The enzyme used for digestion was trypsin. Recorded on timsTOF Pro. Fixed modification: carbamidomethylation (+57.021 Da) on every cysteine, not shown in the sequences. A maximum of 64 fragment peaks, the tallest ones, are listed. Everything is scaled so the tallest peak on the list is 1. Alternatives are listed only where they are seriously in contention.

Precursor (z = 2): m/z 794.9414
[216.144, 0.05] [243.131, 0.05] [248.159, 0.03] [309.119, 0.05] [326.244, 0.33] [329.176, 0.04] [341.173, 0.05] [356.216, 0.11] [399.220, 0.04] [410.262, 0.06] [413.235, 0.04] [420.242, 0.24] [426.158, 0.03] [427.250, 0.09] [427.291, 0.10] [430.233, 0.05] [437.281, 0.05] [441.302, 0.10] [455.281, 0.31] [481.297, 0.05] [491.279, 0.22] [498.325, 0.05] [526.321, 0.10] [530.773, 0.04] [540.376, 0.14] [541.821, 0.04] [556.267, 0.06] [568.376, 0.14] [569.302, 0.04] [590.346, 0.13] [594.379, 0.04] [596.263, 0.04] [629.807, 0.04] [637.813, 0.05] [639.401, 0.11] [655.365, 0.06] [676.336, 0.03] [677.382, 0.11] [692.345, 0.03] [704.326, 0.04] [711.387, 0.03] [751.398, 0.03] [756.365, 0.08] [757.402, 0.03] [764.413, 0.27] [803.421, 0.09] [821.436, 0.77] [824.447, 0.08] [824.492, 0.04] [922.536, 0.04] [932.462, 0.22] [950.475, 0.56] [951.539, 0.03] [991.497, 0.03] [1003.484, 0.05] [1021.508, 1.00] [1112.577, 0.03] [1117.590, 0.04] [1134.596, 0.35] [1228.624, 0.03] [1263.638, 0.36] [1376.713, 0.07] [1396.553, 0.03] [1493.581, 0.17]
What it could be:
* VLLELAEGSSVATATK - 0.99
Calculated monoisotopic mass: 1587.8720 Da
Intensity explained: 75%
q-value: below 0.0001
Measured neutral mass: 1587.868 Da
Residues the ladder does not order: V1-L2, T13-A14, T15-K16
Assignments: internal-LE 243.131 | y2 248.159 | b3 326.244 | internal-LLE 356.216 | y4 420.242 | internal-LELA 427.250 | a4 427.291 | b4-H2O 437.281 | b4 455.281 | y5 491.279 | a5 540.376 | b5 568.376 | y6 590.346 | b6 639.401 | y7 677.382 | y8 764.413 | y9-H2O 803.421 | y9 821.436 | y10-H2O 932.462 | y10 950.475 | y11 1021.508 | y12 1134.596 | y13 1263.638 | y14 1376.713